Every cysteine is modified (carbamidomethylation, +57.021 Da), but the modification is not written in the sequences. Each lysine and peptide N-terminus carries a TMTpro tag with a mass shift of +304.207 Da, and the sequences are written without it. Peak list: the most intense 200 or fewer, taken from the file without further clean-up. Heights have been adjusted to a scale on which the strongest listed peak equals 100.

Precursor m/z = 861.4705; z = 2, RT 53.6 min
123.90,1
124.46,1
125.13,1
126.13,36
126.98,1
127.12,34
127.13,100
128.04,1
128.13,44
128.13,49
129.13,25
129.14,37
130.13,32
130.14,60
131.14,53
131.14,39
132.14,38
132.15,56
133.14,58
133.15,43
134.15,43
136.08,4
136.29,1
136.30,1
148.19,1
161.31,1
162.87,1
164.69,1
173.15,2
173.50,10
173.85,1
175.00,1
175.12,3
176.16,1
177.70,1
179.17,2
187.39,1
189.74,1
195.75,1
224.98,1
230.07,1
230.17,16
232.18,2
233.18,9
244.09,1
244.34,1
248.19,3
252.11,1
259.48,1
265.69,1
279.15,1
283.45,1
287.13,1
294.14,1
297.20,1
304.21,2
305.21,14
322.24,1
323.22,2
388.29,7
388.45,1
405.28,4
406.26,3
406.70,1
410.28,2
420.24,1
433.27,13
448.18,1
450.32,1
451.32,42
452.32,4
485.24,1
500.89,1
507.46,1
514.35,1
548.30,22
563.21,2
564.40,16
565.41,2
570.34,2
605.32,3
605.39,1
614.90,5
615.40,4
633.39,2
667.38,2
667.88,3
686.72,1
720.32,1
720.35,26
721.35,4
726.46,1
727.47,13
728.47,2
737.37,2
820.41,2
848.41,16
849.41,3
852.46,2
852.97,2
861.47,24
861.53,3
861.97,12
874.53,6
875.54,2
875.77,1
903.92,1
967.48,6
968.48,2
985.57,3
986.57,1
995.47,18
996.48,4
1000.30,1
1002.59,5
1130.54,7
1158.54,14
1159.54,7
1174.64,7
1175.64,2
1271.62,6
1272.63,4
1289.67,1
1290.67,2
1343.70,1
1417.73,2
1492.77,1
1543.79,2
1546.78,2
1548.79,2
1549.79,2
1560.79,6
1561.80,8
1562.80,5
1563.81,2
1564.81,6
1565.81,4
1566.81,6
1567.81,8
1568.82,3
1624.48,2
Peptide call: QDGDQFYIK (99%)
Molecular formula: C66[13C]14H122N14[15N]4O23
Calculated monoisotopic mass: 1720.9281 Da
Error: -1.0 ppm
Cleavages seen: 8 of 8
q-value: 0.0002
Protein match: Cellular retinoic acid-binding protein 1 (Crabp1, P62966)
Position in protein: 46-54
Organism: Rattus norvegicus
Neutral mass: 1720.926 Da
Residues the ladder does not order: none
Identified fragments: 126.13 (tag reporter) | 127.12 (tag reporter) | 127.13 (tag reporter) | 128.13 (tag reporter) | 128.13 (tag reporter) | 129.13 (tag reporter) | 129.14 (tag reporter) | 130.13 (tag reporter) | 130.14 (tag reporter) | 131.14 (tag reporter) | 131.14 (tag reporter) | 132.14 (tag reporter) | 132.15 (tag reporter) | 133.14 (tag reporter) | 133.15 (tag reporter) | 134.15 (tag reporter) | 136.08 (imm Y) | 244.09 (int. DQ) | 305.21 (cleaved tag) | 405.28 (a1) | 433.27 (b1) | 448.18 (int. GDQF) | 451.32 (y1) | 452.32 (y1 M+1) | 548.30 (b2) | 564.40 (y2) | 565.41 (y2 M+1) | 605.32 (b3) | 720.35 (b4) | 721.35 (b4 M+1) | 727.47 (y3) | 728.47 (y3 M+1) | 820.41 (a5) | 848.41 (b5) | 849.41 (b5 M+1) | 852.46 (p-H2O++) | 852.97 (p-H2O++ M+1) | 861.47 (p++) | 861.97 (p++ M+1) | 874.53 (y4) | 875.54 (y4 M+1) | 967.48 (a6) | 968.48 (a6 M+1) | 985.57 (y5-NH3) | 986.57 (y5-NH3 M+1) | 995.47 (b6) | 996.48 (b6 M+1) | 1002.59 (y5) | 1130.54 (a7) | 1158.54 (b7) | 1159.54 (b7 M+1) | 1174.64 (y7) | 1175.64 (y7 M+1) | 1271.62 (b8) | 1272.63 (b8 M+1) | 1289.67 (y8) | 1290.67 (y8 M+1)

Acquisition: The specimen is from Rattus norvegicus. The proteins were cleaved with trypsin. For these measurements the instrument was Orbitrap Fusion and fragmentation was done by HCD.